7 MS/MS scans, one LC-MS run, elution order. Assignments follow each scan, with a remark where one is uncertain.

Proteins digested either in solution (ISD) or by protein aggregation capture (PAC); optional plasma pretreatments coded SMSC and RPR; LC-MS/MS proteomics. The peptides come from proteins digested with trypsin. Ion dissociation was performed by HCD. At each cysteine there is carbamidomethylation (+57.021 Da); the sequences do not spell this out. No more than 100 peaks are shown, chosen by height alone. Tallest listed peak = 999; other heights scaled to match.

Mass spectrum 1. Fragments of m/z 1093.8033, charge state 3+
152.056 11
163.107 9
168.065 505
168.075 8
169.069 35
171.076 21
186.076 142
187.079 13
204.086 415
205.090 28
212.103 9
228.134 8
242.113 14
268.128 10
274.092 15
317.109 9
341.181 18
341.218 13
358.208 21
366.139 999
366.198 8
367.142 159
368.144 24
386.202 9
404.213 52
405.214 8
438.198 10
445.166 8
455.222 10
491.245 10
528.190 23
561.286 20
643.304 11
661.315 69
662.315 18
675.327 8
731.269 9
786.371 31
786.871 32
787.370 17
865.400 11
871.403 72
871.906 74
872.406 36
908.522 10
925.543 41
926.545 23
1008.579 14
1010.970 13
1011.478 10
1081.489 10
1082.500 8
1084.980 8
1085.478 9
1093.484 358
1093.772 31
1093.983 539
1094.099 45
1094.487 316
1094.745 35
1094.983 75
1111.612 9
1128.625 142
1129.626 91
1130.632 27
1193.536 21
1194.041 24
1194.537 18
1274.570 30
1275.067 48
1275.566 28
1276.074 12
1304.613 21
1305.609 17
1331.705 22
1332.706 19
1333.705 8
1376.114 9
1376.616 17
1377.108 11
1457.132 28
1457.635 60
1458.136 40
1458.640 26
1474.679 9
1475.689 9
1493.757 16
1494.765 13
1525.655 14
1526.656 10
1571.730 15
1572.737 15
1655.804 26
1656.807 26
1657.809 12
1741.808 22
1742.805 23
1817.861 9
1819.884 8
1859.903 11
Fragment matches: 358.21 [y3 +PNK]; 341.22 [b3 +LLN]; 341.18 [y3-NH3]; 455.22 [y4-NH3]; 168.07 [ox HexNAc-2H2O]; 186.08 [ox HexNAc-H2O]; 204.09 [ox HexNAc]; 366.14 [ox HexHexNAc]; 528.19 [ox Hex2HexNAc]; 925.54 [Y0]; 1128.63 [Y1]; 1331.71 [Y2]; 1493.76 [Y3]; 1655.80 [Y4]; 212.10 [internal NP]; 228.13 [internal LN]; 169.07 [ox HexNAc-2H2O iso1]; 187.08 [ox HexNAc-H2O iso1]; 205.09 [ox HexNAc iso1]; 367.14 [ox HexHexNAc iso1]; 368.14 [ox HexHexNAc iso2]; 926.55 [Y0 iso1]; 1129.63 [Y1 iso1]; 1130.63 [Y1 iso2]; 1332.71 [Y2 iso1]; 1333.71 [Y2 iso2]; 1494.77 [Y3 iso1]; 1656.81 [Y4 iso1]; 1657.81 [Y4 iso2]
Peptide call: LLNINPN[+2352.8460]K with an M+1 precursor
Confidence in the match: strong, 90%
Elemental formula: C131H220N18O77 | Calculated mass: 3277.3853 Da | Neutral mass: 3278.388 Da (M+1 peak)

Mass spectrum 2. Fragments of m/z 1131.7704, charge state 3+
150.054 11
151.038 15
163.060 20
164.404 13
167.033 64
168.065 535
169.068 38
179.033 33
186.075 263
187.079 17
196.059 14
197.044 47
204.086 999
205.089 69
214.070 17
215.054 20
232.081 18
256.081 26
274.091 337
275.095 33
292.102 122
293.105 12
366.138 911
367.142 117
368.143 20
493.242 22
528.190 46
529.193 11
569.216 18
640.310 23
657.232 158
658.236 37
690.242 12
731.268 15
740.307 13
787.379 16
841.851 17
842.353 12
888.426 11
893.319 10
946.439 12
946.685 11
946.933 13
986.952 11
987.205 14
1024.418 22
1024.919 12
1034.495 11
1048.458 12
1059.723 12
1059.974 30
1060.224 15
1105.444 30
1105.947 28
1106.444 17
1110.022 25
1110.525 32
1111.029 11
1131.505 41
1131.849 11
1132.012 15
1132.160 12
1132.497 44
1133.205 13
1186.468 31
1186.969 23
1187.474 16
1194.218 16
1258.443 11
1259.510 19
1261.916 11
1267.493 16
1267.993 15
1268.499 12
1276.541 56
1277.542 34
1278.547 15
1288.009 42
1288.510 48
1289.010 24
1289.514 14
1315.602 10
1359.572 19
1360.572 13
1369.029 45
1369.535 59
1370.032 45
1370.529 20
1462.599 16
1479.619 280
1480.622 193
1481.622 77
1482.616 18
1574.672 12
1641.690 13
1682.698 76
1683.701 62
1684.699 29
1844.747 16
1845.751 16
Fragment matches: 493.24 [y4]; 640.31 [y5 +F]; 787.38 [y6 +F]; 888.43 [y7 +T]; 1048.46 [y8 +C]; 168.07 [ox HexNAc-2H2O]; 186.08 [ox HexNAc-H2O]; 204.09 [ox HexNAc]; 274.09 [ox NeuAc-H2O]; 292.10 [ox NeuAc]; 366.14 [ox HexHexNAc]; 528.19 [ox Hex2HexNAc]; 657.23 [ox HexHexNAcNeuAc]; 740.31 [Y1^2]; 841.85 [Y2^2]; 1276.54 [Y0]; 1479.62 [Y1]; 1682.70 [Y2]; 1844.75 [Y3]; 169.07 [ox HexNAc-2H2O iso1]; 187.08 [ox HexNAc-H2O iso1]; 205.09 [ox HexNAc iso1]; 275.10 [ox NeuAc-H2O iso1]; 293.11 [ox NeuAc iso1]; 367.14 [ox HexHexNAc iso1]; 368.14 [ox HexHexNAc iso2]; 529.19 [ox Hex2HexNAc iso1]; 658.24 [ox HexHexNAcNeuAc iso1]; 842.35 [Y2^2 iso1]; 1277.54 [Y0 iso1]; 1278.55 [Y0 iso2]; 1480.62 [Y1 iso1]; 1481.62 [Y1 iso2]; 1482.62 [Y1 iso3]; 1683.70 [Y2 iso1]; 1684.70 [Y2 iso2]; 1845.75 [Y3 iso1]
Peptide call: NNCTFFSCVK + an N-glycan of composition HexNAc5Hex5NeuAc1 (+2116.756 Da) (site open)
Confidence in the match: strong, 90%
Neutral mass: 3392.289 Da

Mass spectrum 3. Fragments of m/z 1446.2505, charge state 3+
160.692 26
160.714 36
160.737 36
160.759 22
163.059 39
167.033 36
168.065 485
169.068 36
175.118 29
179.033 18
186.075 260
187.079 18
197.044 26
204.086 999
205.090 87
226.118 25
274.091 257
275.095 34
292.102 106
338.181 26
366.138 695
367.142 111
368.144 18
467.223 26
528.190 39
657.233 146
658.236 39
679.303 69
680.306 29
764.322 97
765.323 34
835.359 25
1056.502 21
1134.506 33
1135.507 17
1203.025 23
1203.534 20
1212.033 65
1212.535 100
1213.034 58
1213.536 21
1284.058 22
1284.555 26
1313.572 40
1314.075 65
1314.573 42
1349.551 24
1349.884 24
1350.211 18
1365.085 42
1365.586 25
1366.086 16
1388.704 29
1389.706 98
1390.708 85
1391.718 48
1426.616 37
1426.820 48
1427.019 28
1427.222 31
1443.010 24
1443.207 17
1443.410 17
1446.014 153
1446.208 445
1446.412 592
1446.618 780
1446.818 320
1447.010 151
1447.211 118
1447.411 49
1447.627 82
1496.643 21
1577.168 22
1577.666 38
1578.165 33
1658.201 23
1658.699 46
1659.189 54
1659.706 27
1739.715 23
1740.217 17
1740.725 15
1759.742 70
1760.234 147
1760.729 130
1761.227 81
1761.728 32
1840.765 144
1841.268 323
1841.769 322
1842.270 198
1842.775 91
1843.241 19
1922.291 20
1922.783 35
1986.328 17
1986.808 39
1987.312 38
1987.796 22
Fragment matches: 764.32 [y7]; 835.36 [y8 +A]; 1134.51 [y11 +GEL]; 1840.77 [b18-NH3]; 168.07 [ox HexNAc-2H2O]; 186.08 [ox HexNAc-H2O]; 204.09 [ox HexNAc]; 274.09 [ox NeuAc-H2O]; 292.10 [ox NeuAc]; 366.14 [ox HexHexNAc]; 528.19 [ox Hex2HexNAc]; 657.23 [ox HexHexNAcNeuAc]; 1212.03 [Y1^2]; 1313.57 [Y2^2]; 169.07 [ox HexNAc-2H2O iso1]; 187.08 [ox HexNAc-H2O iso1]; 205.09 [ox HexNAc iso1]; 275.10 [ox NeuAc-H2O iso1]; 367.14 [ox HexHexNAc iso1]; 368.14 [ox HexHexNAc iso2]; 658.24 [ox HexHexNAcNeuAc iso1]; 765.32 [y7 iso1]; 1135.51 [y11 iso1]; 1212.54 [Y1^2 iso1]; 1213.03 [Y1^2 iso2]; 1213.54 [Y1^2 iso3]; 1314.08 [Y2^2 iso1]; 1314.57 [Y2^2 iso2]
Peptide call: GDHN[+2116.7564]DSYALLGELAPCGSTDK
Confidence in the match: strong, 90%
Elemental formula: C173H274N32O94S | Calculated mass: 4335.7365 Da | Error: -1.6 ppm | Neutral mass: 4335.730 Da

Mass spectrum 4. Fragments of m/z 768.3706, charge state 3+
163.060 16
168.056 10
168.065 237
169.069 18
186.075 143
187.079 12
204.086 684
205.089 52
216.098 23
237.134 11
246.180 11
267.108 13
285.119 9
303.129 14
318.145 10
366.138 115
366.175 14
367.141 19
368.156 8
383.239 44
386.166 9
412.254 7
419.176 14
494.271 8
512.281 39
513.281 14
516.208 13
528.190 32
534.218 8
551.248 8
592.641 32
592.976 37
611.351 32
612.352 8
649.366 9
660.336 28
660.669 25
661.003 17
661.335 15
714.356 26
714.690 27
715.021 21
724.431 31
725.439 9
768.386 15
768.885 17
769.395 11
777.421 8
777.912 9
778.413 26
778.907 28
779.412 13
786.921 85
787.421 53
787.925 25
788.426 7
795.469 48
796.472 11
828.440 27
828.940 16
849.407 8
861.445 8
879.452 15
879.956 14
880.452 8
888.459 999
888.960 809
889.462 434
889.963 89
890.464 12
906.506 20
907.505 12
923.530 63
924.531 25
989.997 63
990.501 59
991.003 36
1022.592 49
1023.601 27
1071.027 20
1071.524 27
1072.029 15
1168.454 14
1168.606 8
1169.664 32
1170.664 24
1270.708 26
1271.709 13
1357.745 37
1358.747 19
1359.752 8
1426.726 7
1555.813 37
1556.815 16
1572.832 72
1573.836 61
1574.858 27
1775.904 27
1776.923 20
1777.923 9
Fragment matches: 246.18 [y2 +VK]; 383.24 [y3 +H]; 512.28 [y4 +E]; 611.35 [y5 +V]; 724.43 [y6 +L]; 795.47 [y7 +A]; 923.53 [y8 +Q]; 1022.59 [y9 +V]; 1169.66 [y10 +F]; 1270.71 [y11 +T]; 1357.75 [y12 +S]; 216.10 [b2 +TN]; 303.13 [b3 +S]; 494.27 [y4-H2O]; 906.51 [y8-NH3]; 168.07 [ox HexNAc-2H2O]; 186.08 [ox HexNAc-H2O]; 204.09 [ox HexNAc]; 366.14 [ox HexHexNAc]; 528.19 [ox Hex2HexNAc]; 592.64 [Y1^3]; 660.34 [Y2^3]; 714.36 [Y3^3]; 786.92 [Y0^2]; 888.46 [Y1^2]; 990.00 [Y2^2]; 1071.03 [Y3^2]; 1572.83 [Y0]; 1775.90 [Y1]; 237.13 [internal HV]; 267.11 [internal EH]; 366.18 [internal VEH]; 412.25 [internal VQAL]; 169.07 [ox HexNAc-2H2O iso1]; 187.08 [ox HexNAc-H2O iso1]; 205.09 [ox HexNAc iso1]; 367.14 [ox HexHexNAc iso1]; 513.28 [y4 iso1]; 592.98 [Y1^3 iso1]; 612.35 [y5 iso1]; 660.67 [Y2^3 iso1]; 661.00 [Y2^3 iso2]; 661.34 [Y2^3 iso3]; 714.69 [Y3^3 iso1]; 715.02 [Y3^3 iso2]; 725.44 [y6 iso1]; 787.42 [Y0^2 iso1]; 787.93 [Y0^2 iso2]; 788.43 [Y0^2 iso3]; 796.47 [y7 iso1]; 888.96 [Y1^2 iso1]; 889.46 [Y1^2 iso2]; 889.96 [Y1^2 iso3]; 907.51 [y8-NH3 iso1]; 924.53 [y8 iso1]; 990.50 [Y2^2 iso1]; 991.00 [Y2^2 iso2]; 1023.60 [y9 iso1]; 1071.52 [Y3^2 iso1]; 1072.03 [Y3^2 iso2]; 1170.66 [y10 iso1]; 1271.71 [y11 iso1]; 1358.75 [y12 iso1]; 1359.75 [y12 iso2]; 1573.84 [Y0 iso1]
Peptide call: TN[+730.2644]STFVQALVEHVK
Confidence in the match: strong, 90%
Elemental formula: C98H159N21O42 | Calculated mass: 2302.0952 Da | Error: -2.2 ppm | Neutral mass: 2302.090 Da

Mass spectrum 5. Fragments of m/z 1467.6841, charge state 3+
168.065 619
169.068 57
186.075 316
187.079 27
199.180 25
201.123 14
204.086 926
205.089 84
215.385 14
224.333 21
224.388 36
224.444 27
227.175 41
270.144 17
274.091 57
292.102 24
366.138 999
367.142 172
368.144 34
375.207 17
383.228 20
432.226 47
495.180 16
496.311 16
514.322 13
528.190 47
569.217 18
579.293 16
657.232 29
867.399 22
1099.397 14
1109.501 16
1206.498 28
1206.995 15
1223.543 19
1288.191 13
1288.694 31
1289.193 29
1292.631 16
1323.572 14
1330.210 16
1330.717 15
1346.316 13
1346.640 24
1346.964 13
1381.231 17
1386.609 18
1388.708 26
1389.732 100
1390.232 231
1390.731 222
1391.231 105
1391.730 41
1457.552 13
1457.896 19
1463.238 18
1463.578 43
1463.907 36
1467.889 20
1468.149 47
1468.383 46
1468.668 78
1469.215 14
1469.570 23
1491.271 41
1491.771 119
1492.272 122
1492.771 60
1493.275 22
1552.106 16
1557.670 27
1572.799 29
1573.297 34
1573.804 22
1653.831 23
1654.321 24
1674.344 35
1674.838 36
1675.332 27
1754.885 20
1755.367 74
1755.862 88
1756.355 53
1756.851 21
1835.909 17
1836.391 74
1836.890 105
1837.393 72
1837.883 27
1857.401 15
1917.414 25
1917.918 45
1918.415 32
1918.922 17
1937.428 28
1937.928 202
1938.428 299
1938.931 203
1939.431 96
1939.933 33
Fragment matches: -
Peptide call: no confident match
Neutral mass: 4400.030 Da

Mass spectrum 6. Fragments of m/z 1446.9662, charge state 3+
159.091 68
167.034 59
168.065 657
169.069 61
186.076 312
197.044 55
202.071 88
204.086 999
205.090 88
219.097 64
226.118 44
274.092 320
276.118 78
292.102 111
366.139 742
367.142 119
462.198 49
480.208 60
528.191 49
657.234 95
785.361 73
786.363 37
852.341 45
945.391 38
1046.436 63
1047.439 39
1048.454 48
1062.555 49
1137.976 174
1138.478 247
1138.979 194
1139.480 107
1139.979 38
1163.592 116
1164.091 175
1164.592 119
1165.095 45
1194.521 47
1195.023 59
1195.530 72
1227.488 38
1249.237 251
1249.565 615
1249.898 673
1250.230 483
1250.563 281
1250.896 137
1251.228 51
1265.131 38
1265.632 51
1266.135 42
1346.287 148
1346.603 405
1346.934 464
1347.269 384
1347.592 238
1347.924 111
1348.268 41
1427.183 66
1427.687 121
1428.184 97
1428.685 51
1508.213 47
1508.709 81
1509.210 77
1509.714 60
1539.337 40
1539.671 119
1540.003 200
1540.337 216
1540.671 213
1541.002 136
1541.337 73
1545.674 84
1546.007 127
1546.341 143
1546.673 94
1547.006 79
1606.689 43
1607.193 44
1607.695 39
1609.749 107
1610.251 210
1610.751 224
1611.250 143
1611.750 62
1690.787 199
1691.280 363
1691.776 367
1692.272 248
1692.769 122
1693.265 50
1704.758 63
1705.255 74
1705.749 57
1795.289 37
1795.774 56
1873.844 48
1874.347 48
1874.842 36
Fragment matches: -
Peptide call: none found
Neutral mass: 4337.877 Da

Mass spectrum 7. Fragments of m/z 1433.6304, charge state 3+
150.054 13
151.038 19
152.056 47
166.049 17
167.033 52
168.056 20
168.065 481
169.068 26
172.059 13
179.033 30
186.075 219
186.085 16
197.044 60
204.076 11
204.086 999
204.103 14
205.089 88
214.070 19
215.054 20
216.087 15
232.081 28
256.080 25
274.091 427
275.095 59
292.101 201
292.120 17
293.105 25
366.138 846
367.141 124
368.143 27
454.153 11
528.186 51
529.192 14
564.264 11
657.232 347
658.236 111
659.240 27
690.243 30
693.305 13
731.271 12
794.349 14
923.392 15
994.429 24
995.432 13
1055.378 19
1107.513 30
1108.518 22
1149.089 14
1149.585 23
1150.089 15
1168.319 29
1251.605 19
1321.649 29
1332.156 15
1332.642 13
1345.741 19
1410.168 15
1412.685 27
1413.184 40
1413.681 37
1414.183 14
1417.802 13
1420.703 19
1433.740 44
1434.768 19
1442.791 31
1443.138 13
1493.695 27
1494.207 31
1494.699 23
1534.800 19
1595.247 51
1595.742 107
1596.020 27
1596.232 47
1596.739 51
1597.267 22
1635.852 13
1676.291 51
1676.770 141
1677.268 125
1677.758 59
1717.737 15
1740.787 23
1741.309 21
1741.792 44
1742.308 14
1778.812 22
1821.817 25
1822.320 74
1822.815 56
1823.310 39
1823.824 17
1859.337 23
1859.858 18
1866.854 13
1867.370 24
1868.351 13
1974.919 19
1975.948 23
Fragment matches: 693.31 [y6]; 794.35 [y7 +T]; 923.39 [y8 +E]; 994.43 [y9 +A]; 1107.51 [y10 +L]; 1321.65 [y12 +TI]; 1420.70 [y13 +V]; 168.07 [ox HexNAc-2H2O]; 186.08 [ox HexNAc-H2O]; 204.09 [ox HexNAc]; 274.09 [ox NeuAc-H2O]; 292.10 [ox NeuAc]; 366.14 [ox HexHexNAc]; 528.19 [ox Hex2HexNAc]; 657.23 [ox HexHexNAcNeuAc]; 1149.09 [Y1^2]; 1412.69 [Y4^2]; 1493.70 [Y5^2]; 169.07 [ox HexNAc-2H2O iso1]; 205.09 [ox HexNAc iso1]; 275.10 [ox NeuAc-H2O iso1]; 293.11 [ox NeuAc iso1]; 367.14 [ox HexHexNAc iso1]; 368.14 [ox HexHexNAc iso2]; 529.19 [ox Hex2HexNAc iso1]; 658.24 [ox HexHexNAcNeuAc iso1]; 659.24 [ox HexHexNAcNeuAc iso2]; 995.43 [y9 iso1]; 1108.52 [y10 iso1]; 1149.59 [Y1^2 iso1]; 1150.09 [Y1^2 iso2]; 1413.18 [Y4^2 iso1]; 1413.68 [Y4^2 iso2]; 1414.18 [Y4^2 iso3]; 1494.21 [Y5^2 iso1]; 1494.70 [Y5^2 iso2]
Peptide call: FVN[+2204.7724]VTIVTILAETTSDNEK
Confidence in the match: strong, 90%
Elemental formula: C176H288N28O94 | Calculated mass: 4297.8617 Da | Error: +1.8 ppm | Neutral mass: 4297.869 Da